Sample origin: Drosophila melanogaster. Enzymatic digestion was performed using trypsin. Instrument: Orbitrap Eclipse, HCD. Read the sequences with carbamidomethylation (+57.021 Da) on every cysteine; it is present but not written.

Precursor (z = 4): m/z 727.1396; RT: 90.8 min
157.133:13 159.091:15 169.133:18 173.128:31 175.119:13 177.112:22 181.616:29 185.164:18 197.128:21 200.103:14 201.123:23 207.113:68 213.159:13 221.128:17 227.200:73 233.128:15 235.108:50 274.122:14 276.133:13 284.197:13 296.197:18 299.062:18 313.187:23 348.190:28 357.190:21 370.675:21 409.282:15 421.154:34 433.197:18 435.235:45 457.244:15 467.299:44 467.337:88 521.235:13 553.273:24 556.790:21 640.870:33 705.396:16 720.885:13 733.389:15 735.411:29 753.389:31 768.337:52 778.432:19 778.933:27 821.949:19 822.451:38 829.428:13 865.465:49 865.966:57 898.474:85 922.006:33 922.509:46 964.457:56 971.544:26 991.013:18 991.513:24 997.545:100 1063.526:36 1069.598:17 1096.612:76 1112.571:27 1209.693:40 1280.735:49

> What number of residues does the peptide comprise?
The peptide has 25 residues.

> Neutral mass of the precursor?
The calculation (m/z − 1.00728) × 4 returns 2904.529 Da.

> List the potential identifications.
SFICPYPVVLSSFQALVVYTAKPYR, 0.99

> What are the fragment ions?
997.545: y8
898.474: y7
1096.612: y9
207.113: a2
865.966: y15^2 13C
964.457: b8
768.337: b6
235.108: b2
1280.735: y11
865.465: y15^2
922.509: y16^2 13C
435.235: y3
1209.693: y10
1063.526: b9
421.154: int(CPY)
640.870: y11^2
922.006: y16^2
173.128: int(LS-28)
735.411: y6
348.190: b3
778.933: y13^2 13C
971.544: y17^2
313.187: int(QAL)
201.123: int(LS)
197.128: int(PV)
821.949: y14^2
778.432: y13^2
296.197: int(PVV)
169.133: int(PV-28)
185.164: int(VL-28)
1069.598: y19^2
457.244: int(PYPV)
409.282: int(PVVL)
274.122: int(IC)
200.103: int(QA)
175.119: y1
213.159: int(VL)
284.197: int(ALV)
276.133: int(FQ)

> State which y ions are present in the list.
y1, y3, y6, y7, y8, y9, y10, y11, y13, y14, y15, y16, y17 and y19.